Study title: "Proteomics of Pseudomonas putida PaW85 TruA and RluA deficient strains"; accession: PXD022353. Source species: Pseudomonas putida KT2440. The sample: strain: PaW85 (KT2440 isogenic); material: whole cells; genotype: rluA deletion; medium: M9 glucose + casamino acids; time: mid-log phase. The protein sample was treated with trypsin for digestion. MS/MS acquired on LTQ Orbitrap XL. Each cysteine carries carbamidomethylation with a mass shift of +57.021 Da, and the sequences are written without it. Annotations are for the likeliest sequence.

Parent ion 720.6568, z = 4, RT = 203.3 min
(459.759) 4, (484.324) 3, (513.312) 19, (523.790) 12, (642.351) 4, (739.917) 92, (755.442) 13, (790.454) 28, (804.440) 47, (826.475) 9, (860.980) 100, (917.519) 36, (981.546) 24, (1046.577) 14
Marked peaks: 484.32 [y4+], 739.92 [y12++], 804.44 [y13++], 860.98 [y14++], 917.52 [y15++], 981.55 [y16++], 790.45 [b8+], 459.76 [b9++], 1046.58 [b10+], 523.79 [b10++]
Peptide matches:
* LAHLVNAAQQLLEPERIEQIELVPR: very likely, 90%
Elemental formula: C128H215N37O38
Error: -1.7 ppm
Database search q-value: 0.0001
From protein: GTP pyrophosphokinase (relA, Q88MB8)
Protein positions: 562-586
Species: Pseudomonas putida
Stretches of unproven order: L1-A8, P14-E21, L22-R25
Likely also present: LQHLDSGVAEVALALEPQLR (3+, m/z 720.40): 513.31 [y4+], 642.35 [y5+], 755.44 [y6+], 826.48 [y7+]